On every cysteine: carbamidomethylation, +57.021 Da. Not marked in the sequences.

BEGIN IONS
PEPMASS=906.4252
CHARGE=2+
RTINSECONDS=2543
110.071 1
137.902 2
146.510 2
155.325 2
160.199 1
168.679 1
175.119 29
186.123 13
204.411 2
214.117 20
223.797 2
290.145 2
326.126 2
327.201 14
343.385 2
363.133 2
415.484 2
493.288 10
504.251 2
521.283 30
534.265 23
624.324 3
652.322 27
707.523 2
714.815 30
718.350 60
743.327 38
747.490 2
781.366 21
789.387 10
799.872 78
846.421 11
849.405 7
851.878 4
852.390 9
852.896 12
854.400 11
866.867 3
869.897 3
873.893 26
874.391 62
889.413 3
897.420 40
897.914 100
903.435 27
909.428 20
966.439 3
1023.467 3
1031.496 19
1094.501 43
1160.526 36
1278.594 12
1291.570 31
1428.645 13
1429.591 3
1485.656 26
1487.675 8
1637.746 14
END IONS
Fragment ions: 110.071 (Imm-H), 175.119 (y1), 186.123 (a2), 214.117 (b2), 290.145 (y2), 326.126 (internal GHM), 327.201 (b3), 493.288 (a5), 504.251 (b5-NH3), 521.283 (b5), 534.265 (y4), 624.324 (a6), 652.322 (b6), 714.815 (y13++), 718.350 (y6), 743.327 (y14++), 781.366 (b7), 789.387 (y7), 799.872 (y15++), 846.421 (y8), 849.405 (y16++), 897.420 (p-H2O++), 897.914 (p-NH3++), 903.435 (y9), 909.428 (b8), 966.439 (b9), 1023.467 (b10), 1031.496 (y10), 1094.501 (b11), 1160.526 (y11), 1278.594 (b13), 1291.570 (y12), 1428.645 (y13), 1485.656 (y14), 1637.746 (b16)
Top candidate: NVLGHMQ(+0.98)QGGAPSPFDR (confident, 99%)
Modified residues: deamidation on Q7 | Monoisotopic mass: 1810.8421 Da | Precursor mass error: -3.4 ppm | Bond coverage: 14 of 16 | Source protein: ATP-dependent 6-phosphofructokinase, platelet type (PFKP, Q01813) | Position in protein: 667-683 | Neutral mass: 1810.836 Da

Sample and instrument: The sample was sourced from Homo sapiens. Digest: trypsin. Note that fragmentation was by HCD.